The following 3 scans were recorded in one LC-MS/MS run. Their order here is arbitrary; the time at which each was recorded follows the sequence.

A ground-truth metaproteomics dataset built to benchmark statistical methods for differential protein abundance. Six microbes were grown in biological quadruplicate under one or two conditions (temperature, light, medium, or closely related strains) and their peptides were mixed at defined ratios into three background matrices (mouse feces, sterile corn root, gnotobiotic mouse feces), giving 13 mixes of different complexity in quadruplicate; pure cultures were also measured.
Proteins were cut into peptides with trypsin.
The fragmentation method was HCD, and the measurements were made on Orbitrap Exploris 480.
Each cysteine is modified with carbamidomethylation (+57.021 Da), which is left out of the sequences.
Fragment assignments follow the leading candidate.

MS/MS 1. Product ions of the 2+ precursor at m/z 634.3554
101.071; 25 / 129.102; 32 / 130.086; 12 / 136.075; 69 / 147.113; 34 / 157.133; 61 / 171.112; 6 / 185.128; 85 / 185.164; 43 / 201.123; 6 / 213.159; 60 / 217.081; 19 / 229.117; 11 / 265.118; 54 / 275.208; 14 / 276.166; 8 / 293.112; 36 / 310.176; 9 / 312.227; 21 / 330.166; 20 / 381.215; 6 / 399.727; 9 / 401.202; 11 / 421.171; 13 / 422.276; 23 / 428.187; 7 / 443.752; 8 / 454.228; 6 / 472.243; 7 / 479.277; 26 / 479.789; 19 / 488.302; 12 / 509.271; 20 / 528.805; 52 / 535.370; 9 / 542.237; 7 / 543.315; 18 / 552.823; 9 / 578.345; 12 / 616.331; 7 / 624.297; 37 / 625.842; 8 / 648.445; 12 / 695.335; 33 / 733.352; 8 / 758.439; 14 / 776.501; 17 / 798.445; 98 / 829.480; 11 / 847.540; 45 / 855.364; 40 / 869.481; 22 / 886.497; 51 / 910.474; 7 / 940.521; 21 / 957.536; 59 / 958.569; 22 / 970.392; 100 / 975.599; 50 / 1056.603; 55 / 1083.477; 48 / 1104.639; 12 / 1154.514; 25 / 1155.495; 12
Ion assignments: [(147.113, "y1"), (275.208, "y2"), (422.276, "y3"), (648.445, "y5"), (776.501, "y6"), (847.540, "y7"), (975.599, "y8"), (488.302, "y8++"), (1104.639, "y9"), (552.823, "y9++"), (293.112, "b2"), (421.171, "b3"), (733.352, "b6"), (129.102, "y1-H2O"), (130.086, "y1-NH3"), (958.569, "y8-NH3"), (479.789, "y8-NH3++"), (265.118, "a2"), (625.842, "parent-NH3++"), (101.071, "immonium Q"), (136.075, "immonium Y")]
ID: YEQAQLIFKK 0.99
Retention time: 61.8 min

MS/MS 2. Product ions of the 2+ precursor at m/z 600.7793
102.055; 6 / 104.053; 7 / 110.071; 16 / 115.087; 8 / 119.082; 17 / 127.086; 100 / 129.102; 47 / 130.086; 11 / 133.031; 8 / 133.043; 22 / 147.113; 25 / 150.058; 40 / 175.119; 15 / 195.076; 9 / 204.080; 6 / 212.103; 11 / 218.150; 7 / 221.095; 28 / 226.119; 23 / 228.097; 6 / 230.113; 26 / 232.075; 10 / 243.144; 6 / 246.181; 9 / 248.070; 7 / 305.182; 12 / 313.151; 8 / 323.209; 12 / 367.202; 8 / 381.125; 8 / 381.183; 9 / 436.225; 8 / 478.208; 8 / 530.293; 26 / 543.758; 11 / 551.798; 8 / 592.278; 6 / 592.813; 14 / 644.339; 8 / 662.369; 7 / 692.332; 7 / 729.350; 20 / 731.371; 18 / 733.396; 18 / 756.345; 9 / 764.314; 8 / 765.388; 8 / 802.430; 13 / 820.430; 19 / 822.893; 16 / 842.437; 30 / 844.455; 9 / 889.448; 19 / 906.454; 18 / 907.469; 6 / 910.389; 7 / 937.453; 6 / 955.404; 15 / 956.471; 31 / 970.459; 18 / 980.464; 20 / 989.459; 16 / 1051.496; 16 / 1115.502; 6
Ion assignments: [(150.058, "y1"), (221.095, "y2"), (381.125, "y3"), (764.314, "y7"), (989.459, "y9"), (543.758, "y10++"), (212.103, "b3"), (662.369, "b7"), (733.396, "b8"), (367.202, "b8++"), (820.430, "b9"), (980.464, "b10"), (1051.496, "b11"), (802.430, "b9-H2O"), (323.209, "internal PPK"), (104.053, "immonium M"), (133.043, "immonium C(cam)")]
ID: GGPPKPQASCAM 0.99
Retention time: 44.3 min

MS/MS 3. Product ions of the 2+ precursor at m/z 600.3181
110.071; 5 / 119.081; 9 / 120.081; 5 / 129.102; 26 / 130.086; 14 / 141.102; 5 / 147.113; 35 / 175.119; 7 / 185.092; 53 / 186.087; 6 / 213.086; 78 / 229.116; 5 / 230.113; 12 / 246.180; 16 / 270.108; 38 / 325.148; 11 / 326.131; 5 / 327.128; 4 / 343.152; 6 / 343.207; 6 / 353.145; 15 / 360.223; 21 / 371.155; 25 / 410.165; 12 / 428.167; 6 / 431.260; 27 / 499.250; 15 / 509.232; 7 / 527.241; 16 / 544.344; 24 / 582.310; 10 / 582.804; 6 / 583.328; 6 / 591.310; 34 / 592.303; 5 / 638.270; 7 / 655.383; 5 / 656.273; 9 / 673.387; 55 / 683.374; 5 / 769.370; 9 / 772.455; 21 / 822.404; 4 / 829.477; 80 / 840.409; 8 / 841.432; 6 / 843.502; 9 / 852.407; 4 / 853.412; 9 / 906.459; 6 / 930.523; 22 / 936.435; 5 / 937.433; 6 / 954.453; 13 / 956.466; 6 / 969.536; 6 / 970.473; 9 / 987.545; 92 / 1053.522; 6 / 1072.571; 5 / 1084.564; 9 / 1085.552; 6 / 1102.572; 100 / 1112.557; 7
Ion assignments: [(147.113, "y1"), (246.180, "y2"), (360.223, "y3"), (431.260, "y4"), (544.344, "y5"), (673.387, "y6"), (772.455, "y7"), (829.477, "y8"), (930.523, "y9"), (987.545, "y10"), (1102.572, "y11"), (213.086, "b2"), (270.108, "b3"), (371.155, "b4"), (527.241, "b6"), (769.370, "b8"), (840.409, "b9"), (954.453, "b10"), (1053.522, "b11"), (129.102, "y1-H2O"), (130.086, "y1-NH3"), (969.536, "y10-H2O"), (1084.564, "y11-H2O"), (1085.552, "y11-NH3"), (353.145, "b4-H2O"), (410.165, "b5-H2O"), (509.232, "b6-H2O"), (638.270, "b7-H2O"), (822.404, "b9-H2O"), (936.435, "b10-H2O"), (185.092, "a2"), (499.250, "a6"), (591.310, "parent-H2O++"), (186.087, "internal AN"), (229.116, "internal VE"), (937.433, "b10-H2O isotope")]
ID: PDGTGVELANVK 0.99
Retention time: 53.5 min